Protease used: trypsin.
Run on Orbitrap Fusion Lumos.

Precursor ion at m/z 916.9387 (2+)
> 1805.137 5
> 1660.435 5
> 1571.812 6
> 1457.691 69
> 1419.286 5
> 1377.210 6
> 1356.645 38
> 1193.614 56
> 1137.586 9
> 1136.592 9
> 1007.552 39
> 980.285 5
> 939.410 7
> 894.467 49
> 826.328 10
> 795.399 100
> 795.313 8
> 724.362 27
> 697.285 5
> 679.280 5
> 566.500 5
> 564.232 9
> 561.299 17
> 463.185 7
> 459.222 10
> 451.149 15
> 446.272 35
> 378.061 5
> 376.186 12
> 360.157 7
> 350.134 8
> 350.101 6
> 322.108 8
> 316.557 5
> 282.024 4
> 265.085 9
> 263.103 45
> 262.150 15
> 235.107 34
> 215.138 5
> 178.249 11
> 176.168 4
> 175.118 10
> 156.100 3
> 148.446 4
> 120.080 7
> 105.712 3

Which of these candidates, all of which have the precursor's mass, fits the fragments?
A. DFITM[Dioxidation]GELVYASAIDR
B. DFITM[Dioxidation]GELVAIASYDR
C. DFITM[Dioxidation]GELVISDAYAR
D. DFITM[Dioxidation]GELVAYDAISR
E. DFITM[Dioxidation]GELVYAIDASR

The answer is D. Matching the b and y ions to the spectrum gives 14 for A, 14 for B, 13 for C, 17 for D and 15 for E.

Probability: 90%
Explained peaks: imm F 120.080, y(1) 175.118, int IT 215.138, a(2) 235.107, y(2) 262.150, b(2) 263.103, int TM[Dioxidation] 265.085, int TM[Dioxidation]G 322.108, int M[Dioxidation]GE 350.101, int AYD 350.134, b(3) 376.186, y(4) 446.272, int TM[Dioxidation]GE 451.149, b(4)-H2O 459.222, int M[Dioxidation]GEL 463.185, y(5) 561.299, b(6)-H2O 679.280, b(6) 697.285, y(6) 724.362, y(7) 795.399, b(7) 826.328, y(8) 894.467, b(8) 939.410, y(9) 1007.552, y(10) 1136.592, y(10) iso1 1137.586, y(11) 1193.614, y(12) 1356.645, y(13) 1457.691